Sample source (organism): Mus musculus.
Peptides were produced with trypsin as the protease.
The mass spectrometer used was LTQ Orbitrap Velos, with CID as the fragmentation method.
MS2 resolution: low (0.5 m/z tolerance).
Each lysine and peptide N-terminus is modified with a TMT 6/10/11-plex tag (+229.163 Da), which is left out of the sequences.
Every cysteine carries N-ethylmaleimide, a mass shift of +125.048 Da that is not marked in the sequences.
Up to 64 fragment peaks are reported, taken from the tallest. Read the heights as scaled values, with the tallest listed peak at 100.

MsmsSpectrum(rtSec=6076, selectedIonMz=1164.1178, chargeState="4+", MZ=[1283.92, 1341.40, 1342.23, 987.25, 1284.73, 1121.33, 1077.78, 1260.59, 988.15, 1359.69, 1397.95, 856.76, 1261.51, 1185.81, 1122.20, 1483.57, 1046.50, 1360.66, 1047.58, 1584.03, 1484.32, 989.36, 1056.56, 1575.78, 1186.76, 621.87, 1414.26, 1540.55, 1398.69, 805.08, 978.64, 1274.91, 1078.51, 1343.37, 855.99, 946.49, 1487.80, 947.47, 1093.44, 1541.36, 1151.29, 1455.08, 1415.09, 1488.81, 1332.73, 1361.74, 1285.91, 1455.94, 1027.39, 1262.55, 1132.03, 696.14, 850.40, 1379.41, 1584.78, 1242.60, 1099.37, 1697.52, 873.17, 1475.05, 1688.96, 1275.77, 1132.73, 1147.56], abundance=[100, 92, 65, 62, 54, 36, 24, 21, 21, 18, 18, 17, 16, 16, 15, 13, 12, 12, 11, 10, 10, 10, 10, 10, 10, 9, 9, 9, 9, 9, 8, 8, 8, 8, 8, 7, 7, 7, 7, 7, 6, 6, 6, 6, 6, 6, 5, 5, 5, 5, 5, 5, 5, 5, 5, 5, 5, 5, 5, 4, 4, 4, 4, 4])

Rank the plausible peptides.
SSIGQNMVTIVQSNGNLDPVESPEGYVAFSKPTEVSGK 99%

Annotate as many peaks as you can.
m/z 805.08: y11^2
m/z 946.49: y7
m/z 987.25: b17^2
m/z 1027.39: y25^3
m/z 1046.50: b8
m/z 1056.56: y26^3
m/z 1077.78: y16^2
m/z 1121.33: y17^2
m/z 1132.03: y28^3
m/z 1147.56: b9
m/z 1185.81: y18^2
m/z 1242.60: b10-H2O
m/z 1260.59: b10
m/z 1261.51: b10 13C
m/z 1283.92: y20^2
m/z 1341.40: y21^2
m/z 1359.69: b11
m/z 1360.66: b11 13C
m/z 1397.95: y22^2
m/z 1483.57: y24^2
m/z 1487.80: b12
m/z 1488.81: b12 13C
m/z 1540.55: y25^2
m/z 1584.03: y26^2
m/z 1697.52: y28^2

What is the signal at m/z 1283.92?
m/z 1283.92 corresponds to y20^2, i.e. the last 20 residues (PVESPEGYVAFSKPTEVSGK), charge 2+.